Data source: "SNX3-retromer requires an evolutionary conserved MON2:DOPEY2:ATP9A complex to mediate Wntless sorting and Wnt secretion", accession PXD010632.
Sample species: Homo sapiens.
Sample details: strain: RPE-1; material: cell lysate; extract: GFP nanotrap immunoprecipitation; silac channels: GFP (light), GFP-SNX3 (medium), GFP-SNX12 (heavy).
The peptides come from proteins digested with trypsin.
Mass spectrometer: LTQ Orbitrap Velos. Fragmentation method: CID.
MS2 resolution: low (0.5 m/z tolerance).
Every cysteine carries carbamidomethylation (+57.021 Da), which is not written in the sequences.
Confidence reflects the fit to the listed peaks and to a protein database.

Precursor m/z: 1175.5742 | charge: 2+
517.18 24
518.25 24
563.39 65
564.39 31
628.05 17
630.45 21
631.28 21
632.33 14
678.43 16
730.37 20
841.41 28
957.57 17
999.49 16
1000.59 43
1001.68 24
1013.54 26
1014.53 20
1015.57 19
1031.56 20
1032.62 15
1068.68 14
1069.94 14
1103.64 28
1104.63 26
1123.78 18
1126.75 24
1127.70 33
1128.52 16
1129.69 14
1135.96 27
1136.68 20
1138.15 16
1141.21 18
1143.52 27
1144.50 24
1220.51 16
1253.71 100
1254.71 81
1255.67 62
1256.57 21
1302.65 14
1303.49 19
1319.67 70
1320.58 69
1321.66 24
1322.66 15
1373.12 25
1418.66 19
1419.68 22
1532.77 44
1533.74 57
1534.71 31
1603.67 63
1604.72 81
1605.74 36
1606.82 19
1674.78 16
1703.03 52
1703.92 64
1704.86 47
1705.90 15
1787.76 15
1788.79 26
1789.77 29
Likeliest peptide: EGNYAIVANVESM[+15.9949]DYDPLVVK[+8.0142], probability 90%
Modified residues: oxidation on M13 and a heavy SILAC label on K21
Theoretical neutral mass: 2349.1290 Da
Explained intensity: 41%
Backbone bonds with an ion: 9 of 20
Species: Homo sapiens
Measured neutral mass: 2349.134 Da
Residues the ladder does not order: E1-I6, E11-S12, M13-D14, P17-K21
Marked peaks: 1319.67 = y11, 1320.58 = y11 isotope, 563.39 = y5, 1703.92 = y15 isotope, 1603.67 = y14, 1703.03 = y15, 1532.77 = y13, 564.39 = y5 isotope, 1103.64 = y9, 841.41 = y7, 1143.52 = b11-NH3, 1013.54 = b10-H2O, 518.25 = b5-NH3, 1144.50 = b11-NH3 isotope, 517.18 = b5-H2O, 631.28 = b6-NH3, 630.45 = b6-H2O, 1031.56 = b10, 730.37 = b7-NH3, 1418.66 = y12, 678.43 = y6, 1032.62 = b10 isotope, 1787.76 = b16, 1302.65 = y11-NH3